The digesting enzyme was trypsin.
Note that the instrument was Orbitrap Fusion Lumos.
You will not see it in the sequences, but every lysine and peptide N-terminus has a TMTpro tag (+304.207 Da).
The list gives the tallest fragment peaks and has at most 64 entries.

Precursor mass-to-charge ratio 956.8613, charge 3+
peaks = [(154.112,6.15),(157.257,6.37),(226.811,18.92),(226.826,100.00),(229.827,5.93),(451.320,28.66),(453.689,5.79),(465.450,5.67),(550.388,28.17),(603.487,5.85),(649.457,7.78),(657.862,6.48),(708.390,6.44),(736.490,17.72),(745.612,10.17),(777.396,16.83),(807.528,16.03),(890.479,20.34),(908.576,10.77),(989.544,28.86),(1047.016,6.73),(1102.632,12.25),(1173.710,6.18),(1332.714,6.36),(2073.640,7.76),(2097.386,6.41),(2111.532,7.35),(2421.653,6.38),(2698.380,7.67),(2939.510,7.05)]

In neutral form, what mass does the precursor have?
2867.562 Da, i.e. (m/z − 1.00728) × 3.

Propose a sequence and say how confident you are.
#1 IEDDIVITETGNENLTASVVK (99%)

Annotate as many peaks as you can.
451.320 y1+ | 550.388 y2+ | 649.457 y3+ | 736.490 y4+ | 777.396 b4+ | 807.528 y5+ | 890.479 b5+ | 908.576 y6+ | 989.544 b6+ | 1102.632 b7+ | 1332.714 b9+

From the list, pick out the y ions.
y1, y2, y3, y4, y5 and y6.

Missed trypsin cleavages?
No missed sites.